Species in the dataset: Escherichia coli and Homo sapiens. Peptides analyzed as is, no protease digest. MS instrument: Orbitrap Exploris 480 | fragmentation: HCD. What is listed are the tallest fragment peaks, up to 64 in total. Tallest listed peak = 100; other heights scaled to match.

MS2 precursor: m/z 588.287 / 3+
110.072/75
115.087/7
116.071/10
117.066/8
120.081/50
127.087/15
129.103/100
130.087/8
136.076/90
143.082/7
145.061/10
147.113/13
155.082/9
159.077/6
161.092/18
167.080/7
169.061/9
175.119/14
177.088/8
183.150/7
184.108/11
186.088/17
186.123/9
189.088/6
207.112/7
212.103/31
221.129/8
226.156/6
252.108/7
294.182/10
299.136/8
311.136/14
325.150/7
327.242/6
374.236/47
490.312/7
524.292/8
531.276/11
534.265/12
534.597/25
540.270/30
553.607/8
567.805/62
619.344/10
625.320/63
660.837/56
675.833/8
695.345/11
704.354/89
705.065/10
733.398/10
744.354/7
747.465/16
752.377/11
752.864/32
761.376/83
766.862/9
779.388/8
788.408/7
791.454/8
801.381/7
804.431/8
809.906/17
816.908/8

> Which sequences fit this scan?
SGPNSADSANDGFVRLR
Match probability: 99%

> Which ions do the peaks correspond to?
- y1, 175.119
- y6, 747.465
- y6 2+, 374.236
- y9 2+, 524.292
- y10 2+, 567.805
- y11 2+, 625.320
- y12 2+, 660.837
- y13 2+, 704.354
- y14 2+, 761.376
- y15 2+, 809.906
- y15 3+, 540.270
- b2, 145.061
- y13-H2O 2+, 695.345
- y14-H2O 2+, 752.377
- y14-NH3 2+, 752.864
- y15-NH3 2+, 801.381
- a2, 117.066
- int. GP-CO, 127.087
- int. GP, 155.082
- int. SA, 159.077
- int. PN-CO, 184.108
- int. AN, 186.088
- int. PN, 212.103
- int. PNS, 299.136
- immonium F, 120.081